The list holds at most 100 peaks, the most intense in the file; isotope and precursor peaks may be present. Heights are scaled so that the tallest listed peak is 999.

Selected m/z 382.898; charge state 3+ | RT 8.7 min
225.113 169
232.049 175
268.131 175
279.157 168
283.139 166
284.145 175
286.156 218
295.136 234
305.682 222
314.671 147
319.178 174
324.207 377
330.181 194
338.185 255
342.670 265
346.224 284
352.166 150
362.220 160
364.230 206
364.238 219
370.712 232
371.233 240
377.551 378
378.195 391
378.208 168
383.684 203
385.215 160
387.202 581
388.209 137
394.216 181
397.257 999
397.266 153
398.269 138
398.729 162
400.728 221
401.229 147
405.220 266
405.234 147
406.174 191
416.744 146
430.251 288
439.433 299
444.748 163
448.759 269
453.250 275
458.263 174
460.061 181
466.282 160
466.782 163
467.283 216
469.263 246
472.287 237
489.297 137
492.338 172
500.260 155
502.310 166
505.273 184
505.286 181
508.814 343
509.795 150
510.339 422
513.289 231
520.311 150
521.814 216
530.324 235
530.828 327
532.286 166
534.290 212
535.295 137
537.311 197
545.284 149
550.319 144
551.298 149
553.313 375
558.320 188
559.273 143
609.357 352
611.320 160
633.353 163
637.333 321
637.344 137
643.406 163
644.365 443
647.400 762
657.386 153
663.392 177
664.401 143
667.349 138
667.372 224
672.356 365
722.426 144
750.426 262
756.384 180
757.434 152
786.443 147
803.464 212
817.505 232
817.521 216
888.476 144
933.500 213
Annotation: 397.257 -> y3 | 510.339 -> y4 | 647.400 -> y5 | 324.207 -> y5(2+) | 817.505 -> y7 | 466.282 -> y8(2+) | 530.324 -> y9(2+) | 330.181 -> b3 | 387.202 -> b4 | 637.344 -> b6 | 319.178 -> b6(2+) | 750.426 -> b7 | 521.814 -> y9-NH3(2+) | 364.238 -> internal IHL | 388.209 -> internal HLH | 466.782 -> y8(2+) M+1
Assignment: SKNGIHLHLK
Match probability: 0.99
Also possible: -
Mods: none
Elemental formula: C51H87N17O13
Monoisotopic mass: 1145.6669 Da
Intensity explained: 23%
Order taken from the database: H8-K10

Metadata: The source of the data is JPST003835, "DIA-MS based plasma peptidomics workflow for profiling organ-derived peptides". Origin (species): Mus musculus. Conditions of this sample: material: liver; extract: endogenous peptide extract. Enzyme: none (no digestion step). MS instrument: timsTOF HT.